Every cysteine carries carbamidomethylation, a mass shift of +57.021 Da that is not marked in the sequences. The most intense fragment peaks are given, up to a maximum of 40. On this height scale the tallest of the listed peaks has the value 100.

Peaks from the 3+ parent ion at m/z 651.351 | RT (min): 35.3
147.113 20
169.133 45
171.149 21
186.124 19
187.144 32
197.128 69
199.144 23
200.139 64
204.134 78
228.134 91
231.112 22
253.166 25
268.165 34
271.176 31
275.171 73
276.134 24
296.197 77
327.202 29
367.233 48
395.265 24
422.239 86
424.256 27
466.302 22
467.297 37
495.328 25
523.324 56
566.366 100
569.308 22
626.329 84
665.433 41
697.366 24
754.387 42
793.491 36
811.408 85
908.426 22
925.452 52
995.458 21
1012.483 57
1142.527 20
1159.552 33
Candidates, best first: {"AKAPVVVQFSNGGAGFFAGK": "confident, 99%"}
Modifications: none
Explained intensity: 93%
Backbone bonds with an ion: 17 of 19
Neutral mass: 1951.031 Da
Residues whose order the peaks leave open: A1-K2, P4-V5
Fragment matches: 147.113 = y1 | 169.133 = internal-PV-CO | 171.149 = internal-VV-CO | 186.124 = y2-H2O | 197.128 = internal-PV | 199.144 = internal-VV | 200.139 = b2 | 204.134 = y2 | 228.134 = internal-VQ | 253.166 = b3-H2O | 268.165 = internal-APV | 271.176 = b3 | 275.171 = y3 | 276.134 = internal-QF | 296.197 = internal-PVV | 327.202 = internal-VVQ | 367.233 = internal-APVV | 395.265 = internal-PVVV | 422.239 = y4 | 467.297 = b5 | 523.324 = internal-PVVVQ | 566.366 = b6 | 569.308 = y5 | 626.329 = y6 | 665.433 = b7 | 697.366 = y7 | 754.387 = y8 | 793.491 = b8 | 811.408 = y9 | 908.426 = y10-NH3 | 925.452 = y10 | 995.458 = y11-NH3 | 1012.483 = y11 | 1142.527 = y12-NH3 | 1159.552 = y12

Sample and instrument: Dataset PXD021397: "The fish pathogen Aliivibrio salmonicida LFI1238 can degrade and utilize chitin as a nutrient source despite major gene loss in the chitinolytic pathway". The sample was obtained from Aliivibrio salmonicida LFI1238. Cultures in minimal medium with 1% beta-chitin harvested at mid-exponential phase; supernatant, pellet and chitin-bound fractions; BugBuster lysis, TCA precipitation, short SDS-gel cleanup, in-gel trypsin digestion, C18 ZipTip; label-free LC-MS/MS on Q Exactive. The sample: strain: LFI1238; medium: minimal medium with 1% beta-chitin as sole carbon source; time: mid-exponential phase. Digestion of the proteins employed trypsin. The fragmentation method was HCD, and the measurements were made on Q Exactive.